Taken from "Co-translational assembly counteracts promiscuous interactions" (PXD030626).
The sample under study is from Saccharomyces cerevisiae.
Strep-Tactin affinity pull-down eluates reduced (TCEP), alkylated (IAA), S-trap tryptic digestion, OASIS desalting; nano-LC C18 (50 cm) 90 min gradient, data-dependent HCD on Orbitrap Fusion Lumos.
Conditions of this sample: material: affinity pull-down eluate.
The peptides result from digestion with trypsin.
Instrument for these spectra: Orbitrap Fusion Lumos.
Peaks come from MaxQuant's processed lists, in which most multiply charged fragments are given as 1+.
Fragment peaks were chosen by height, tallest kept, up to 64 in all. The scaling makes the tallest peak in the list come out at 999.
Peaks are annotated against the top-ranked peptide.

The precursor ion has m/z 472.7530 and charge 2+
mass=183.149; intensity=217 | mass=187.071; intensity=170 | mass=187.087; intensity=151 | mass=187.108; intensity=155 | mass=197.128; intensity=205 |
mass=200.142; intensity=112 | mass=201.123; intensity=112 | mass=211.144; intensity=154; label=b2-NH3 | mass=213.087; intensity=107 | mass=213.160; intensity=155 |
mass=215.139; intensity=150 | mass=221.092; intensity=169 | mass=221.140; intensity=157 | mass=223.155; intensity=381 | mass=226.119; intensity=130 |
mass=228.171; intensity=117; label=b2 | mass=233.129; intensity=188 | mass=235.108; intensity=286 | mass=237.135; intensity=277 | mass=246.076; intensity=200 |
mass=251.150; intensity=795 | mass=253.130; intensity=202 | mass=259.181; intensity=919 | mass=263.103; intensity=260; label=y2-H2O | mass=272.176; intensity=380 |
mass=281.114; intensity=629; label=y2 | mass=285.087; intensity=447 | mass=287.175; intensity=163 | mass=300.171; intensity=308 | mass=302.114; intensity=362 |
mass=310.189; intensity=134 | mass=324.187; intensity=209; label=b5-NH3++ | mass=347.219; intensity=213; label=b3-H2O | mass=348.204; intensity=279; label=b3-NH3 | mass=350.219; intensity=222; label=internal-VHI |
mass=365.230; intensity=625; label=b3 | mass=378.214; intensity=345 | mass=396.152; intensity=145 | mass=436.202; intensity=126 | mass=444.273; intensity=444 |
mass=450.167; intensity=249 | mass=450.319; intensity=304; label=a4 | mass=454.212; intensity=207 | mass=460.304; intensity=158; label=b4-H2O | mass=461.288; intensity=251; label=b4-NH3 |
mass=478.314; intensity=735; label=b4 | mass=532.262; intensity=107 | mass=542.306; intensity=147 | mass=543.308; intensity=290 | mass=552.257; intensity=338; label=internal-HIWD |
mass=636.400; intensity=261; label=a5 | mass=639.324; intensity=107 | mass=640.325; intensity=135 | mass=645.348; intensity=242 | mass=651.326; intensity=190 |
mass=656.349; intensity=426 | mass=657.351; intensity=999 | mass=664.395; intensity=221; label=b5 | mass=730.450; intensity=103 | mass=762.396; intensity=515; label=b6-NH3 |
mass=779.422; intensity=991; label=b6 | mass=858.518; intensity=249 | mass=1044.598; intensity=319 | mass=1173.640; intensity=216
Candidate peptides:
1) KVHIWDF [0.98]
Modified residues: none; Monoisotopic mass: 943.4916 Da; Error: -0.1 ppm; Matched intensity: 35%; Bonds covered: 5 of 6; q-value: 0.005; Source protein: Glutamate--tRNA ligase, cytoplasmic (GUS1, P46655); Position in protein: 422-428; Protein's organism: Saccharomyces cerevisiae; Observed mass: 943.491 Da; Order not shown by the fragments: K1-V2